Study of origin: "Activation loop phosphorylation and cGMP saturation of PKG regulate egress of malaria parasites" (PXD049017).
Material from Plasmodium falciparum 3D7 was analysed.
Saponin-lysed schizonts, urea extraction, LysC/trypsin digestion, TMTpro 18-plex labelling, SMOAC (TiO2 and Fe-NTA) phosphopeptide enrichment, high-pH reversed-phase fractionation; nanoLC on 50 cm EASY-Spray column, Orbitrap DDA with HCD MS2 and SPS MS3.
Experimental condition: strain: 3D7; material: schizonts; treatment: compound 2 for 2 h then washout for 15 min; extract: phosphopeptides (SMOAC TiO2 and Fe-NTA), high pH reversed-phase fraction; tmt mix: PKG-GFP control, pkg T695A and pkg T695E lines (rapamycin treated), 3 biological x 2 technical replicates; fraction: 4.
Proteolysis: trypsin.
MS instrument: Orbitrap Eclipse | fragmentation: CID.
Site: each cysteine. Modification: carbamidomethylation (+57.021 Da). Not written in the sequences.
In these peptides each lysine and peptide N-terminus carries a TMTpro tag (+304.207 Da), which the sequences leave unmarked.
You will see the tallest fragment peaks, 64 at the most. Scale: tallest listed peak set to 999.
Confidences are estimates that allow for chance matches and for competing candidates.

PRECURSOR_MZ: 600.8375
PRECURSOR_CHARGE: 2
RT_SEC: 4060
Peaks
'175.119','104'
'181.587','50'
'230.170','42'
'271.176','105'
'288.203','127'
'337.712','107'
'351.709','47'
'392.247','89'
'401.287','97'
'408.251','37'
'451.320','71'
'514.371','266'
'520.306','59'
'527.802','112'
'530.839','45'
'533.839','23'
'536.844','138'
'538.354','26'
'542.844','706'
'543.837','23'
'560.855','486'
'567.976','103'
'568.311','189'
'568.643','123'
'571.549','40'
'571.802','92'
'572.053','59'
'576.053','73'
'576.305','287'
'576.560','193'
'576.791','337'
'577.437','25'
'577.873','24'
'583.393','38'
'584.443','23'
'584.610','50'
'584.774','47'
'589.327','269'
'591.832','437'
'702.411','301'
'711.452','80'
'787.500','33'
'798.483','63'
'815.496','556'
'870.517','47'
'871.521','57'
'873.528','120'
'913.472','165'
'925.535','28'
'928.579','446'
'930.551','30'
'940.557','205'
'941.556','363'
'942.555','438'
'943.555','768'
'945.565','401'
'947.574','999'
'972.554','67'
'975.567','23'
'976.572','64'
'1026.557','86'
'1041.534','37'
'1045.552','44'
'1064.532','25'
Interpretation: SQS(ph)LILR, probability 0.99
Calculated mass: 1199.6600 Da
Precursor error: +0.4 ppm
Backbone bonds with an ion: 6 of 6
Species: Plasmodium falciparum
Observed mass: 1199.660 Da
Stretches of unproven order: none
Marked peaks:
m/z 175.119: y1
m/z 271.176: y2-NH3
m/z 288.203: y2
m/z 392.247: b1
m/z 401.287: y3
m/z 514.371: y4
m/z 520.306: b2
m/z 583.393: y5-H3PO4
m/z 589.327: b3-H3PO4
m/z 591.832: precursor-H2O++
m/z 702.411: b4-H3PO4
m/z 711.452: y6-H3PO4
m/z 815.496: b5-H3PO4
m/z 913.472: b5
m/z 928.579: b6-H3PO4
m/z 1026.557: b6